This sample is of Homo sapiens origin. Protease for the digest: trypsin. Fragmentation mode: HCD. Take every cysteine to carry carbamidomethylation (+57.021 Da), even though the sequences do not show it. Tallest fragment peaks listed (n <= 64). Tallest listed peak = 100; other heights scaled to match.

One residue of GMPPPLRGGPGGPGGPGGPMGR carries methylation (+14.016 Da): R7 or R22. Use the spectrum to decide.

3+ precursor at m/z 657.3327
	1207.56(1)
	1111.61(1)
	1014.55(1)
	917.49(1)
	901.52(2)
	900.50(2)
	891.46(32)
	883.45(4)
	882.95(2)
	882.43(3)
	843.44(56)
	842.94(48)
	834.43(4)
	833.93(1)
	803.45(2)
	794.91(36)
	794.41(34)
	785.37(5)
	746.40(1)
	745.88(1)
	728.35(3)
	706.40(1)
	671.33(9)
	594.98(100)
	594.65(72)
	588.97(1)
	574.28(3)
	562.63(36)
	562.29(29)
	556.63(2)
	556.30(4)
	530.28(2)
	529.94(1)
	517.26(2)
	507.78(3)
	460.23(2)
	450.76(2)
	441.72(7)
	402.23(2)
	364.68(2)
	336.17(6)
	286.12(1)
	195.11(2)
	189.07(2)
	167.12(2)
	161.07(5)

Site = R7; peptide = GMPPPLR(+14.02)GGPGGPGGPGGPMGR. On the basis of y7^2 at 336.17, y10^2 at 441.72 and y7 at 671.33, the site that fits is R7, not R22.

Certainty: almost certain, 99%
Fragment ions:
161.07: a2
189.07: b2
286.12: b3
336.17: y7^2
364.68: y8^2
441.72: y10^2
460.23: y4
517.26: y5
562.29: y19^3
562.63: y19^3 isotope
574.28: y6
594.65: y20^3
594.98: y20^3 isotope
671.33: y7
728.35: y8
745.88: y17^2
746.40: b7-NH3
785.37: y9
794.41: y18^2
794.91: y18^2 isotope
834.43: y19-NH3^2
842.94: y19^2
843.44: y19^2 isotope
882.43: y10
882.95: y20-NH3^2
883.45: y20-NH3^2 isotope
891.46: y20^2
1207.56: y15